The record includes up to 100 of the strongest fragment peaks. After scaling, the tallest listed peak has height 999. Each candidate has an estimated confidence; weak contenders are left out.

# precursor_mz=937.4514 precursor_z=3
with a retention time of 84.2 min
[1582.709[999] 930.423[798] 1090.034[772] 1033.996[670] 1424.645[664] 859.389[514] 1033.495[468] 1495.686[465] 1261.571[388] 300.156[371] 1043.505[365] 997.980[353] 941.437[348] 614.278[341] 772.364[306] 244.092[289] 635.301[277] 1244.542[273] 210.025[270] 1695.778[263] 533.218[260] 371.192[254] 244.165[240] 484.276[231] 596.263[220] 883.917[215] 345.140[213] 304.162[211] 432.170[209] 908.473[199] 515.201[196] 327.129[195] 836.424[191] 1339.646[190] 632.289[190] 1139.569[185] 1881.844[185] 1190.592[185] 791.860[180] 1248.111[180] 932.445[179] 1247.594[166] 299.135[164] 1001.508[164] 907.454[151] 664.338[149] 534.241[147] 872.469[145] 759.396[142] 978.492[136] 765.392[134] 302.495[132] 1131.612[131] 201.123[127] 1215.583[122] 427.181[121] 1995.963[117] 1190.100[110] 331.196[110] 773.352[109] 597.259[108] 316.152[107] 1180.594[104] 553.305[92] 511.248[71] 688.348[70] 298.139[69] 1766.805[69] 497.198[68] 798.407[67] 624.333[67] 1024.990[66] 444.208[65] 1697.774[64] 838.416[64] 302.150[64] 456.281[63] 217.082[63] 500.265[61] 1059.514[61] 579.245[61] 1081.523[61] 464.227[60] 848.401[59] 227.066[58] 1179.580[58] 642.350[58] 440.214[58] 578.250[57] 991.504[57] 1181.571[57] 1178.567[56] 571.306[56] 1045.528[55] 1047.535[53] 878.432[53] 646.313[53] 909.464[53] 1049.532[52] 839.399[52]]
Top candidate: STQDTVIALDALSAYW(diox)IASHTTEER (prob. 90%)
Mods: dioxidation on W16
Elemental formula: C121H188N32O45
Interpreted peaks: int. TV at 201.123, int. DT at 217.082, int. QD at 244.092, int. DTV-18 at 298.139, b3-18 at 299.135, int. ALD at 300.156, y2 at 304.162, int. DTV at 316.152, int. TQD-18 at 327.129, int. TQD at 345.140, int. ALDA at 371.192, b4 at 432.170, int. QDTV at 444.208, b5-18 at 515.201, b5 at 533.218, y4 at 534.241, b6-18 at 614.278, b6 at 632.289, y5 at 635.301, y6 at 772.364, y13^2+ at 791.860, b8-18 at 798.407, y14-18^2+ at 839.399, y14^2+ at 848.401, y7 at 859.389, y15^2+ at 883.917, y8 at 930.423, y16-18^2+ at 932.445, y16^2+ at 941.437, y17^2+ at 997.980, y18-17^2+ at 1024.990, y18^2+ at 1033.495, y18^2+ M+1 at 1033.996, y9 at 1043.505, y19-17^2+ at 1081.523, y19^2+ at 1090.034, y20^2+ at 1139.569, b22-18^2+ at 1180.594, y21-17^2+ at 1181.571, y21^2+ at 1190.100, y21^2+ M+1 at 1190.592, y10-17 at 1244.542, y22^2+ at 1247.594, y10 at 1261.571, y11 at 1424.645, y12 at 1495.686, y13 at 1582.709, y14 at 1695.778, y15 at 1766.805, y16 at 1881.844

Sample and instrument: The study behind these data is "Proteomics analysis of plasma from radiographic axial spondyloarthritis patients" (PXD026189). The specimen is from Homo sapiens. Sample details: material: depleted plasma; time: baseline; treatment: none (pre-treatment); clinical group: axial spondyloarthritis, non-responder. Proteolysis was carried out with trypsin. MS/MS acquired on Q Exactive HF.